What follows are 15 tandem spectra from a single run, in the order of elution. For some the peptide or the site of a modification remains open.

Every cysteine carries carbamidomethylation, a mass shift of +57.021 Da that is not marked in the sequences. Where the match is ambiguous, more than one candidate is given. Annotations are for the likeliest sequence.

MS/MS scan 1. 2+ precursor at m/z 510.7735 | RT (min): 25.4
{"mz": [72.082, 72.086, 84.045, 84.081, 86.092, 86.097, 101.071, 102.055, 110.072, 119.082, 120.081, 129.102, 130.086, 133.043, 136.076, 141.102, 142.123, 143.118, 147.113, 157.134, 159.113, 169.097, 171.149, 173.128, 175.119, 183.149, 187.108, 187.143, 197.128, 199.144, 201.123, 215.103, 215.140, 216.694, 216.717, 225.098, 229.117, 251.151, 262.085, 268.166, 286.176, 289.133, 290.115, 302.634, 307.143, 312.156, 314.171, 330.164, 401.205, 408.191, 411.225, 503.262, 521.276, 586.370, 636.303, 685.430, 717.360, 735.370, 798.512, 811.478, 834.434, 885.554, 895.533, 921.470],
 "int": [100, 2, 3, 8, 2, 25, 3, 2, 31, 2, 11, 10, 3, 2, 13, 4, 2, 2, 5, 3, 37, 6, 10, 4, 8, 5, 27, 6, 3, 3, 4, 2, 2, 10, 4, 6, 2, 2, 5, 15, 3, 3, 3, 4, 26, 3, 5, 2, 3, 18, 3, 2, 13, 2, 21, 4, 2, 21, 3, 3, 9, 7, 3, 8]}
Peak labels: 147.113 y1, 307.143 y2, 408.191 y3, 521.276 y4, 636.303 y5, 735.370 y6, 834.434 y7, 921.470 y8, 187.108 b2, 286.176 b3, 129.102 y1-H2O, 130.086 y1-NH3, 289.133 y2-H2O, 290.115 y2-NH3, 503.262 y4-H2O, 717.360 y6-H2O, 169.097 b2-H2O, 268.166 b3-H2O, 159.113 a2, 171.149 internal-VV-CO, 187.143 internal-LT-CO, 197.128 internal-LT-H2O, 199.144 internal-VV, 201.123 internal-DL-CO, 215.103 internal-VD, 215.140 internal-LT, 229.117 internal-DL, 262.085 internal-TC, 312.156 internal-DLT-H2O, 314.171 internal-VVD, 330.164 internal-DLT, 401.205 internal-SVVD, 72.082 imm(V), 84.081 imm(K-NH3), 86.097 imm(L/I), 133.043 imm(C(cam))
Shortlist:
1. VSVVDLTCK (very strong, 99%)
Modifications: only the fixed ones

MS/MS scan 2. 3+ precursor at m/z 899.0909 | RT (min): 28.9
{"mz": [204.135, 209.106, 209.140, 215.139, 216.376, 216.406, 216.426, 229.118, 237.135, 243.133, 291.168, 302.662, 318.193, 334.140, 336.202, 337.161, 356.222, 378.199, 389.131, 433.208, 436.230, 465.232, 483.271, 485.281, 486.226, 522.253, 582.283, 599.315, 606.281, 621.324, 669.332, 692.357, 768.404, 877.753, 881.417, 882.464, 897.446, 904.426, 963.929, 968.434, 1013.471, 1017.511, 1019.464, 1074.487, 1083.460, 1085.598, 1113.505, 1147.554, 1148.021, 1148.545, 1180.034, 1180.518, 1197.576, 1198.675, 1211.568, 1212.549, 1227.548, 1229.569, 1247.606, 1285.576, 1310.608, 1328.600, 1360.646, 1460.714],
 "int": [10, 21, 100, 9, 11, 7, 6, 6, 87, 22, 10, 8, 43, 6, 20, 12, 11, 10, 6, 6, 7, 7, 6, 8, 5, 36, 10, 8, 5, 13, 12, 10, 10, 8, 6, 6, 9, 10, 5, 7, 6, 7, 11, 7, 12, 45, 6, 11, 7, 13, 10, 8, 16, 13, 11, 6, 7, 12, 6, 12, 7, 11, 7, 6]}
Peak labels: 204.135 y2, 291.168 y3, 378.199 y4, 465.232 y5, 522.253 y6, 621.324 y7, 692.357 y8, 968.434 y10, 1083.460 y11, 1211.568 y12, 606.281 y12++, 1310.608 y13, 963.929 y19++, 1013.471 y20++, 1180.034 y23++, 1229.569 y24++, 237.135 b2, 336.202 b3, 483.271 b4, 669.332 b6, 768.404 b7, 897.446 b8, 1285.576 b12, 1019.464 y11-CH4SO, 1147.554 y12-CH4SO, 1460.714 y15-CH4SO, 1197.576 y24-CH4SO++, 318.193 b3-H2O, 209.140 a2, 229.118 internal-EV, 334.140 internal-FGE, 389.131 internal-SGED, 433.208 internal-VFGE
Shortlist:
1. HVVFGEVESGEDVVKDM(ox)EAVGSSSGK at M+1 (very strong, 99%)
Modifications: oxidation on M17

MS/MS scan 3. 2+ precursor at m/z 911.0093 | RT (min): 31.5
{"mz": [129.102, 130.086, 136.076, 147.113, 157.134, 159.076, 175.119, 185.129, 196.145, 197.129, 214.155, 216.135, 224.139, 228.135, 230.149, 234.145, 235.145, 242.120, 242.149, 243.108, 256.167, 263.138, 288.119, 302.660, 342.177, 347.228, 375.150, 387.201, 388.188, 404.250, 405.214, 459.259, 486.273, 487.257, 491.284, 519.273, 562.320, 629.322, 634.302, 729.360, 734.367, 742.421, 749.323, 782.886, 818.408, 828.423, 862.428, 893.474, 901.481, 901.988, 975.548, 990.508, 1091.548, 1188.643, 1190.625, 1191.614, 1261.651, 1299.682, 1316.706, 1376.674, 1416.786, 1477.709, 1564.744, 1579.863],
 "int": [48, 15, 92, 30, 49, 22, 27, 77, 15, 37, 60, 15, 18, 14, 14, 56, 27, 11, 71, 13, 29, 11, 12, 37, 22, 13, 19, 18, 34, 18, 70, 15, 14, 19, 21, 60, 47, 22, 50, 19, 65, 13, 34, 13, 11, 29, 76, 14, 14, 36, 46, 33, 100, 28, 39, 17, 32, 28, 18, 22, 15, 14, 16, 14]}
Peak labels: 147.113 y1, 234.145 y2, 347.228 y3, 404.250 y4, 491.284 y5, 562.320 y6, 734.367 y8, 975.548 y10, 1188.643 y12, 1316.706 y13, 242.149 b2, 405.214 b3, 129.102 y1-H2O, 130.086 y1-NH3, 216.135 y2-H2O, 1299.682 y13-NH3, 224.139 b2-H2O, 387.201 b3-H2O, 388.188 b3-NH3, 486.273 b4-H2O, 487.257 b4-NH3, 729.360 b6-NH3, 828.423 b7-NH3, 214.155 a2, 901.988 precursor-NH3++, 159.076 internal-AS, 228.135 internal-VQ, 235.145 internal-YV-CO, 243.108 internal-QN, 263.138 internal-YV, 342.177 internal-VQN, 136.076 imm(Y)
Shortlist:
1. QLYVQNVLKGDASGLSK at M+1 (strong, 90%)
Modifications: none

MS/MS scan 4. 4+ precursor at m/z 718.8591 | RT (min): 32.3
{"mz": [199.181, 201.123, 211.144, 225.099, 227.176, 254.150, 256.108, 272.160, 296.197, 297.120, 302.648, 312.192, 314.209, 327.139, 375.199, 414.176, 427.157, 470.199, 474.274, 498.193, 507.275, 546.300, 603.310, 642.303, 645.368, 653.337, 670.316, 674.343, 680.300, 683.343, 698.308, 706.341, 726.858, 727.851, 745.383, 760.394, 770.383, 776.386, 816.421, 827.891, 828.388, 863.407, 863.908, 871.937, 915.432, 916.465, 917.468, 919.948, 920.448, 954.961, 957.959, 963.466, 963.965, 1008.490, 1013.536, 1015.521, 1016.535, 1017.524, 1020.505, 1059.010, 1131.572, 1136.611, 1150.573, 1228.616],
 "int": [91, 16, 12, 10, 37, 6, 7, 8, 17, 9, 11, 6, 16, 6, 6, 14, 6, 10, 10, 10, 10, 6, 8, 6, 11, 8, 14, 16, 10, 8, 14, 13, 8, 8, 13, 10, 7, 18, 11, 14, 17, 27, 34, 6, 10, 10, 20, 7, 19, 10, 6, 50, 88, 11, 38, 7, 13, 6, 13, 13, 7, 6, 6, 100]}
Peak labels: 546.300 y5, 645.368 y6, 760.394 y7, 1013.536 y10, 507.275 y10++, 871.937 y16++, 957.959 y18++, 1008.490 y19++, 1059.010 y20++, 706.341 y20+++, 776.386 y22+++, 920.448 y17-H2O++, 414.176 b4-H2O
Shortlist:
1. ASWSIPLTTGDAHQQQHPGVDVSGNIR at M+1 (strong, 90%)
Modifications: none

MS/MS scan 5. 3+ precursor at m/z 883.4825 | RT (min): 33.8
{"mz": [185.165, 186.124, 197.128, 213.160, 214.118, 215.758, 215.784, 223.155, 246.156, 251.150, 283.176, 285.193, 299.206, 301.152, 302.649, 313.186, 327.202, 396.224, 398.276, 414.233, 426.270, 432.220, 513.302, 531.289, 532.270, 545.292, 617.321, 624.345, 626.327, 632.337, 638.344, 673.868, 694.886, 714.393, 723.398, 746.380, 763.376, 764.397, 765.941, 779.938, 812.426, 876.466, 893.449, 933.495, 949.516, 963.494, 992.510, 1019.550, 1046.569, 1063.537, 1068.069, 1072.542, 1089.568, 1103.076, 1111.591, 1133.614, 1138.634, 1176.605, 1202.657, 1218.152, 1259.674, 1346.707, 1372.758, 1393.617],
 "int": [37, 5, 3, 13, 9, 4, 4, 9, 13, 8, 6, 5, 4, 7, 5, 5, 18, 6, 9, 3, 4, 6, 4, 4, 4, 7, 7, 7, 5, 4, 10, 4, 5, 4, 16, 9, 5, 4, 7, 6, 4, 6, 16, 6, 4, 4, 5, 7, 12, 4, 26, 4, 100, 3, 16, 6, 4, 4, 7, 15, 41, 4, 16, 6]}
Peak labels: 246.156 y2, 432.220 y4, 531.289 y5, 632.337 y6, 746.380 y7, 893.449 y8, 992.510 y9, 1089.568 y10, 545.292 y10++, 1202.657 y11, 1259.674 y12, 1372.758 y13, 1019.550 y20++, 1068.069 y21++, 1111.591 y22++, 1218.152 y25++, 812.426 y25+++, 213.160 b2, 327.202 b4, 426.270 b5, 513.302 b6, 638.344 b14++, 694.886 b15++, 723.398 b16++, 779.938 b17++, 1072.542 y10-NH3, 1103.076 y22-NH3++, 714.393 b16-H2O++, 185.165 a2, 299.206 a4, 398.276 a5, 186.124 internal-GK, 197.128 internal-PV, 214.118 internal-VGG, 223.155 internal-HL-CO, 251.150 internal-HL, 283.176 internal-PGK, 301.152 internal-GGVS, 313.186 internal-VGGV
Shortlist:
1. LVGGVSPGKGGQTHLGLPVFNTVGEAR at M+1 (very strong, 99%)
Modifications: none

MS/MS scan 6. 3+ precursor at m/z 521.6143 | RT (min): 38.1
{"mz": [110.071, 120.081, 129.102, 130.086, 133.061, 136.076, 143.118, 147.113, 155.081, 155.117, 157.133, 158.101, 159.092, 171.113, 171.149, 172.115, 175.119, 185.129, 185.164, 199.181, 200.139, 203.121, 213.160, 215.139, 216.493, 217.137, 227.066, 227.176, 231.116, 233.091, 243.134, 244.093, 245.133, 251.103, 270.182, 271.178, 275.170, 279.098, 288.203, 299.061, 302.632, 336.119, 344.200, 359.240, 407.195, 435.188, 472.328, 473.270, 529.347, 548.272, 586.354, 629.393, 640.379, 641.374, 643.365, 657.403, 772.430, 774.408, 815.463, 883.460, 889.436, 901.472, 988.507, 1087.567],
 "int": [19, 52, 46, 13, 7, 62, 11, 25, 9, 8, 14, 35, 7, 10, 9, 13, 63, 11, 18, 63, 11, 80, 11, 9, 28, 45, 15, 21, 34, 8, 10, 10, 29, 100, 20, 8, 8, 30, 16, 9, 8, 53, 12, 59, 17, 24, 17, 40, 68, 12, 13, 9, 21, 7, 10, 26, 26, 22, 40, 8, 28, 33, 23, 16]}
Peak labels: 175.119 y1, 288.203 y2, 359.240 y3, 472.328 y4, 529.347 y5, 657.403 y6, 772.430 y7, 901.472 y8, 279.098 b2, 336.119 b3, 435.188 b4, 548.272 b5, 271.178 y2-NH3, 640.379 y6-NH3, 883.460 y8-H2O, 251.103 a2, 407.195 a4, 270.182 internal-GVL, 136.076 imm(Y)
Shortlist:
1. DYGVLIEDQGIALR at M+1 (very strong, 99%)
Modifications: none

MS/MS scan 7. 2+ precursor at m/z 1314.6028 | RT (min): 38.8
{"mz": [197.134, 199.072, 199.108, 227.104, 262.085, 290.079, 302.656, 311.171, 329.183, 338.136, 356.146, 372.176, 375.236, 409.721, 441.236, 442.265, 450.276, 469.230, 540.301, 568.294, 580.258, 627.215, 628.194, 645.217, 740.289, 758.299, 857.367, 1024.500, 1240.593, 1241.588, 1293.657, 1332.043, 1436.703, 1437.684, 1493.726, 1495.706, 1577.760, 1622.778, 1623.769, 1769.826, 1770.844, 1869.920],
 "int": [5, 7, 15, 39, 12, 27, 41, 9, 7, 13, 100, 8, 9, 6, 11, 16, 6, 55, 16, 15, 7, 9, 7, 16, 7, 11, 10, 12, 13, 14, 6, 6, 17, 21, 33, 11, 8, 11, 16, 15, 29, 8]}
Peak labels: 375.236 y3, 1024.500 y9, 1240.593 y11, 1436.703 y13, 1493.726 y14, 1622.778 y15, 1769.826 y16, 290.079 b2, 645.217 b5, 758.299 b6, 857.367 b7, 627.215 b5-H2O, 740.289 b6-H2O, 262.085 a2, 338.136 internal-EPE-H2O, 356.146 internal-EPE, 372.176 internal-EEL, 469.230 internal-PEEL, 568.294 internal-PEELV, 1241.588 y11 M+1, 1623.769 y15 M+1, 1770.844 y16 M+1
Shortlist:
1. CEPEELVFEGPVSESSTCTLTVR at M+2 (strong, 90%)
Modifications: only the fixed ones

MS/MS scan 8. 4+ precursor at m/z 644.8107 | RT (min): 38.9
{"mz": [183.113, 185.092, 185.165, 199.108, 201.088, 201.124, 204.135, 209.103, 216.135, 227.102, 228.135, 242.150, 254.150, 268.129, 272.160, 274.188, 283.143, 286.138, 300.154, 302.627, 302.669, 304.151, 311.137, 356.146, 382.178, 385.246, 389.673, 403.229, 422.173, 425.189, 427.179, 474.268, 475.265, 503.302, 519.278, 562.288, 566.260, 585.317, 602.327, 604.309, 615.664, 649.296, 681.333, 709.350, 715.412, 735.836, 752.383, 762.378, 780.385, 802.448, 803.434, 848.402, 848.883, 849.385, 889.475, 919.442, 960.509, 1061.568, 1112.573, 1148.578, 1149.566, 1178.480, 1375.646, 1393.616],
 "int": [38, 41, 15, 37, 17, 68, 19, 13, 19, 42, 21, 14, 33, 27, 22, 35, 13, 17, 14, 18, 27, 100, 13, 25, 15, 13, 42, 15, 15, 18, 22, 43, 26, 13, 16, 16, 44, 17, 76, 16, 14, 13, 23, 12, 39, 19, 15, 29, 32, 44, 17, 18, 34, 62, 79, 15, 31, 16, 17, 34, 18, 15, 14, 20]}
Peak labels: 304.151 y3, 519.278 y5, 848.402 y8, 919.442 y9, 735.836 y14++, 848.883 y16++, 566.260 y16+++, 562.288 b5, 709.350 b6, 780.385 b7, 286.138 y3-H2O, 762.378 b7-H2O, 300.154 internal-GLE, 356.146 internal-PEE, 382.178 internal-YFA, 849.385 y16++ M+1
Shortlist:
1. VGLEYFAVPEEAVN(deam)HAAEESKPST at M+1 (strong, 90%)
Modifications: deamidation on N14

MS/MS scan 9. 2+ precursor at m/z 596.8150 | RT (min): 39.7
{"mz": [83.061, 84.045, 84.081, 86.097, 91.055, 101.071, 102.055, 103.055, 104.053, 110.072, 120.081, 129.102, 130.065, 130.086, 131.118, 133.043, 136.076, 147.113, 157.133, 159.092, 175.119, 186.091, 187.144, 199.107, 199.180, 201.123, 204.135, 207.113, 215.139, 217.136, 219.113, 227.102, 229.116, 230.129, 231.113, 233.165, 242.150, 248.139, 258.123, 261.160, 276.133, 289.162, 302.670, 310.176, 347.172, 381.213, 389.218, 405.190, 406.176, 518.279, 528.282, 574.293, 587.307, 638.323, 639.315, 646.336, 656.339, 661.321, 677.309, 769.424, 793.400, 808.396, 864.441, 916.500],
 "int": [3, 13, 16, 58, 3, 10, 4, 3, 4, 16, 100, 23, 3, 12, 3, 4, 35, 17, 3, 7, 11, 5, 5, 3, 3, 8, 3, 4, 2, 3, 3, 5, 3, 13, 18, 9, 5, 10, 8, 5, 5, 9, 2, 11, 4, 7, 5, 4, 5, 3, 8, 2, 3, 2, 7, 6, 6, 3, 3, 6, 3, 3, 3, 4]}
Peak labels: 147.113 y1, 310.176 y2, 381.213 y3, 528.282 y4, 656.339 y5, 769.424 y6, 916.500 y7, 276.133 b2, 129.102 y1-H2O, 130.086 y1-NH3, 639.315 y5-NH3, 258.123 b2-H2O, 405.190 b3-H2O, 406.176 b3-NH3, 518.279 b4-H2O, 646.336 b5-H2O, 793.400 b6-H2O, 864.441 b7-H2O, 101.071 a1, 248.139 a2, 587.307 precursor-H2O++, 219.113 internal-FA, 233.165 internal-FL-CO, 242.150 internal-LQ, 261.160 internal-FL, 347.172 internal-QFA, 389.218 internal-FLQ, 84.045 imm(Q-NH3), 84.081 imm(K-NH3), 86.097 imm(L/I), 120.081 imm(F), 136.076 imm(Y)
Shortlist:
1. QFFLQFAYK at M+1 (very strong, 99%)
Modifications: none

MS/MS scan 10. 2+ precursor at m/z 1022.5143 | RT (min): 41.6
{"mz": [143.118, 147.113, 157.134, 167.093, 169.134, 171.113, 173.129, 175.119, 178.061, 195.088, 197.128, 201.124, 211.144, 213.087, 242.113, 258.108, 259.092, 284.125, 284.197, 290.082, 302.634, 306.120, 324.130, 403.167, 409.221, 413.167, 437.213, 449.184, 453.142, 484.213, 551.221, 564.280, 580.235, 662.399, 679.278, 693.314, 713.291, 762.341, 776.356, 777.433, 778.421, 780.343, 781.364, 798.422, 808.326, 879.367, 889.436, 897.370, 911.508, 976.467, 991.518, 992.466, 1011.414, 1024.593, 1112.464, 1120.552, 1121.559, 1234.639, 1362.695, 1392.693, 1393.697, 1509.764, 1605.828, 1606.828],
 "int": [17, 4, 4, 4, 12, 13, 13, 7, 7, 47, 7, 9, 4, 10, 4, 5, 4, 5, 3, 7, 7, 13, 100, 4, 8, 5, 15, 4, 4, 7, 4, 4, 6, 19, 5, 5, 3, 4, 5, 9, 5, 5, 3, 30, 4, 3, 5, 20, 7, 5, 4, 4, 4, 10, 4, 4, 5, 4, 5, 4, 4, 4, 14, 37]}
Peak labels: 175.119 y1, 662.399 y6, 777.433 y7, 991.518 y9, 1120.552 y10, 1605.828 y15, 195.088 b2, 324.130 b3, 437.213 b4, 306.120 b3-H2O, 167.093 a2, 409.221 a4, 1121.559 y10 M+1, 1606.828 y15 M+1
Shortlist:
1. GHEIPFGALEVDDGIFVAR at M+2 (moderate, 80%)

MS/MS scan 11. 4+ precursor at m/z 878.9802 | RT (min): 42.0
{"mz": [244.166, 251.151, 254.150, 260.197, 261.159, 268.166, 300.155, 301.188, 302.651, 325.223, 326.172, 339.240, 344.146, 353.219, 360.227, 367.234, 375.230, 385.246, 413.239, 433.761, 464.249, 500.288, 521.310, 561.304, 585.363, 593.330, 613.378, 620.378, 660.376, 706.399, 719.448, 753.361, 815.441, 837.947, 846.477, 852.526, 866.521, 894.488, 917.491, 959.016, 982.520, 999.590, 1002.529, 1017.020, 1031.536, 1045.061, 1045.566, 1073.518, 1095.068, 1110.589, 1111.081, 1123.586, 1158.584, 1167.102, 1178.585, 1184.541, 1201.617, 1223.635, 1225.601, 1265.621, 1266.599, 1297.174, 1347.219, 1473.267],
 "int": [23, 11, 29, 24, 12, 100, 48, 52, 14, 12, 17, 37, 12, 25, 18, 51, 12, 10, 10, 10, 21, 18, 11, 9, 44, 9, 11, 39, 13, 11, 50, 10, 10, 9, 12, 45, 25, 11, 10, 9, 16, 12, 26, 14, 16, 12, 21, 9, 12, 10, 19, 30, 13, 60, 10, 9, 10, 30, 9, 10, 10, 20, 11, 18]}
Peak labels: 301.188 y3, 464.249 y4, 706.399 y6, 837.947 y15++, 894.488 y16++, 959.016 y17++, 1002.529 y18++, 1095.068 y20++, 1123.586 y21++, 1167.102 y22++, 1223.635 y23++, 1297.174 y24++, 1473.267 y28++, 982.520 y28+++, 1347.219 b27++, 1158.584 y22-NH3++, 254.150 internal-VPG, 268.166 internal-PVA, 300.155 internal-LDA, 353.219 internal-VPGV, 360.227 internal-VFL, 367.234 internal-VPVA, 500.288 internal-PGVVF, 521.310 internal-PVAVPG
Shortlist:
1. TVPVAVPGVVFLSGGQSELDATRNLNAINKYPGK at M+1 (strong, 90%)
Modifications: none

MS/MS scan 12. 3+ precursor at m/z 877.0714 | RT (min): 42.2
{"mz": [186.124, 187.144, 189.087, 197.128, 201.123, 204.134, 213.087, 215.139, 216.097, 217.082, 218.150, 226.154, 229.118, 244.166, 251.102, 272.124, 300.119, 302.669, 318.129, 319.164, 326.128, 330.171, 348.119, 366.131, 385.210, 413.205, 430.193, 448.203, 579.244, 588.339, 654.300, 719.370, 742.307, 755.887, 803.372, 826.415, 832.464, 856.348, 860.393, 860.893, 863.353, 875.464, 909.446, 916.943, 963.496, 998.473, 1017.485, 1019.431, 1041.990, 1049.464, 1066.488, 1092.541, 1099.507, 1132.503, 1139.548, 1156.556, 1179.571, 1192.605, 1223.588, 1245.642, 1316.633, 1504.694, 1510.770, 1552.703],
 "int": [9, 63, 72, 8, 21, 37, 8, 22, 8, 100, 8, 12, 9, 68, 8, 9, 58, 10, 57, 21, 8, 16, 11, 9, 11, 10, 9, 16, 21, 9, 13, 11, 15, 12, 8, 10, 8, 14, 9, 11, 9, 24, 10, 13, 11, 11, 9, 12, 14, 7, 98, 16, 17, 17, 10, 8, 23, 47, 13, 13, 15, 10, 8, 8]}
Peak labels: 204.134 y2, 319.164 y3, 448.203 y4, 579.244 y5, 742.307 y6, 856.348 y7, 1066.488 y9, 1179.571 y10, 1316.633 y11, 1504.694 y13, 803.372 y14++, 860.393 y15++, 916.943 y16++, 998.473 y17++, 1041.990 y18++, 1099.507 y19++, 217.082 b2, 318.129 b3, 186.124 y2-H2O, 430.193 y4-H2O, 1049.464 y9-NH3, 300.119 b3-H2O, 413.205 b4-H2O, 189.087 a2, 187.144 internal-TL-CO, 197.128 internal-TL-H2O, 201.123 internal-LD-CO, 215.139 internal-TL, 216.097 internal-NT, 229.118 internal-LD, 251.102 internal-SY, 326.128 internal-GMH, 348.119 internal-DSY-H2O, 366.131 internal-DSY, 860.893 y15++ M+1
Shortlist:
1. SETLDSYLNTGMHLPLNYMEDGK at M+1 (very strong, 99%)
Modifications: none

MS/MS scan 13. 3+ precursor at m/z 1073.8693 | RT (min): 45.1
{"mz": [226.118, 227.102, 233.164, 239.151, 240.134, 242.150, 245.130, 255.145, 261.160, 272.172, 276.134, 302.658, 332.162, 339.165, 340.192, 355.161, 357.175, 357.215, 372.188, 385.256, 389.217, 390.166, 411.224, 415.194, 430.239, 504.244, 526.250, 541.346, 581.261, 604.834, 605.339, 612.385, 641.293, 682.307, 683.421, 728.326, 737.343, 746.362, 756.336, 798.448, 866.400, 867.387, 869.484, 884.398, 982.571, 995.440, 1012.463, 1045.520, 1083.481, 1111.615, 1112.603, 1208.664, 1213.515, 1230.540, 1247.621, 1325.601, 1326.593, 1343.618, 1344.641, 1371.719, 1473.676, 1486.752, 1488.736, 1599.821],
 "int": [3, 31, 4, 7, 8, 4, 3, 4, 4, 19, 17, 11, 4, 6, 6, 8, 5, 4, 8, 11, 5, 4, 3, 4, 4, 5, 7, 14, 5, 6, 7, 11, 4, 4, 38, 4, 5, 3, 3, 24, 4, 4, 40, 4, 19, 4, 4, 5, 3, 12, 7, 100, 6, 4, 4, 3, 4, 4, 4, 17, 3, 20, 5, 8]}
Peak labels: 272.172 y2, 385.256 y3, 541.346 y5, 612.385 y6, 683.421 y7, 798.448 y8, 869.484 y9, 982.571 y10, 1111.615 y11, 1208.664 y12, 604.834 y12++, 1371.719 y13, 1486.752 y14, 1599.821 y15, 372.188 b3, 884.398 b8, 1012.463 b9, 1230.540 b11, 1343.618 b12, 255.145 y2-NH3, 239.151 b2-H2O, 240.134 b2-NH3, 355.161 b3-NH3, 226.118 b4-H2O++, 581.261 b5-NH3, 682.307 b6-NH3, 866.400 b8-H2O, 867.387 b8-NH3, 995.440 b9-NH3, 1213.515 b11-NH3, 1325.601 b12-H2O, 1326.593 b12-NH3, 1473.676 b13-NH3, 737.343 b13-NH3++, 227.102 internal-PE, 233.164 internal-LF-CO, 242.150 internal-QI, 245.130 internal-ML, 261.160 internal-LF, 276.134 internal-FQ, 332.162 internal-SML, 357.175 internal-QID, 389.217 internal-LFQ, 390.166 internal-YPE, 411.224 internal-PEIA, 415.194 internal-TGQQ, 504.244 internal-FQID, 526.250 internal-PEIAD, 641.293 internal-PETGQQ, 605.339 y12++ M+1
Shortlist:
1. QKDPETGQQSMLFQIDYPEIADAAGVIPR at M+2 (very strong, 99%)
Modifications: none

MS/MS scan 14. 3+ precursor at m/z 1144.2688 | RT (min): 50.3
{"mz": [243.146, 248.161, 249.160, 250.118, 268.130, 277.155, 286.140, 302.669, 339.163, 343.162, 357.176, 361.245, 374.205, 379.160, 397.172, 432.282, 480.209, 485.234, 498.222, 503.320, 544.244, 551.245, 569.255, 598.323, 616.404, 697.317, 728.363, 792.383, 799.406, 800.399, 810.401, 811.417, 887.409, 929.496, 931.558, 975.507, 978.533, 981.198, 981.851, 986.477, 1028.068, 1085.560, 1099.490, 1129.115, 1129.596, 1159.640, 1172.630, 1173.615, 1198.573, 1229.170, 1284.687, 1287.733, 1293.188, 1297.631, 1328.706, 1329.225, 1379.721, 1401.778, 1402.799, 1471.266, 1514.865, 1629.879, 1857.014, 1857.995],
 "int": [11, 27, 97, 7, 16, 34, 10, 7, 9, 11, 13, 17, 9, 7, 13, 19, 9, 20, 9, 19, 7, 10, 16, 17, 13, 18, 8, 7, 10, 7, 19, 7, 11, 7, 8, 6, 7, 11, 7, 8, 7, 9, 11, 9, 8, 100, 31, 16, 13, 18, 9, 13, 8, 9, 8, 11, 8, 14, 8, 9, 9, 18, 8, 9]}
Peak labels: 248.161 y2, 361.245 y3, 432.282 y4, 503.320 y5, 616.404 y6, 1159.640 y11, 1287.733 y12, 1401.778 y13, 1514.865 y14, 1629.879 y15, 1857.014 y17, 1129.115 y21++, 1172.630 y22++, 1229.170 y23++, 1293.188 y24++, 1328.706 y25++, 1471.266 y28++, 277.155 b2, 374.205 b3, 1284.687 y24-NH3++, 249.160 a2, 243.146 internal-NK, 268.130 internal-PST-H2O, 286.140 internal-PST, 343.162 internal-NID, 357.176 internal-PSTA, 397.172 internal-PDPS, 485.234 internal-PSTAQ, 498.222 internal-PDPST, 544.244 internal-PMSEV, 569.255 internal-PDPSTA, 598.323 internal-PSTAQL
Shortlist:
1. YLPDPSTAQLSSDVVNIDLNKPMSEVLAALTK at M+1 (very strong, 99%)
Modifications: none

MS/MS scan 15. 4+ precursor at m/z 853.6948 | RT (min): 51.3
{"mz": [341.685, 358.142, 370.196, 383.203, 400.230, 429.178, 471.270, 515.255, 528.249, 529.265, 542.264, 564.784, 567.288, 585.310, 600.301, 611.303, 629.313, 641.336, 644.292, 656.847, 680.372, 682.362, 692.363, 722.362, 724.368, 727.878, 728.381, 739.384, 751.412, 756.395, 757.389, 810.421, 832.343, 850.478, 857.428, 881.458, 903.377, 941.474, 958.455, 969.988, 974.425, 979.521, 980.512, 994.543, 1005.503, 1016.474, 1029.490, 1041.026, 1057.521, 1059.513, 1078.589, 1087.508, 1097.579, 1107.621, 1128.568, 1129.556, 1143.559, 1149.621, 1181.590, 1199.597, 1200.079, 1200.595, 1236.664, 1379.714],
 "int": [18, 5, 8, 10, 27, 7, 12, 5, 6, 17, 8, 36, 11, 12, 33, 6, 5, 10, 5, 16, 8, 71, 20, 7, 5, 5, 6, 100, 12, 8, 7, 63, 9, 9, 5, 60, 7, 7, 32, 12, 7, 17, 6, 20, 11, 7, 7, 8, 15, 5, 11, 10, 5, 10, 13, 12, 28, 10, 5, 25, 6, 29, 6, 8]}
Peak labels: 400.230 y3, 471.270 y4, 585.310 y5, 682.362 y6, 341.685 y6++, 739.384 y7, 370.196 y7++, 810.421 y8, 881.458 y9, 994.543 y10, 1107.621 y11, 1236.664 y12, 528.249 b5, 641.336 b6, 958.455 b9, 1057.521 b10, 1128.568 b11, 1199.597 b12, 383.203 y3-NH3, 722.362 y7-NH3, 724.368 b7-H2O, 1181.590 b12-H2O, 358.142 internal-PME, 429.178 internal-PMEA, 542.264 internal-PMEAL, 1200.595 b12 M+1
Shortlist:
1. VPMEALTTDVAALAAGM(ox)AEADKELIAAGPNAPQR at M+3 (strong, 90%)
Modifications: oxidation on M17

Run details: The sample was sourced from Echinococcus multilocularis. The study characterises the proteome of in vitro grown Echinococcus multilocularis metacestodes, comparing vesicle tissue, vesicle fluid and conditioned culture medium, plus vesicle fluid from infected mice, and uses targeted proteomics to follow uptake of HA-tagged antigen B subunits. Sample details: material: metacestode vesicle tissue; method: nanoLC C18, Q Exactive, data-dependent label-free. The proteins were cleaved with trypsin. Fragmentation mode: HCD.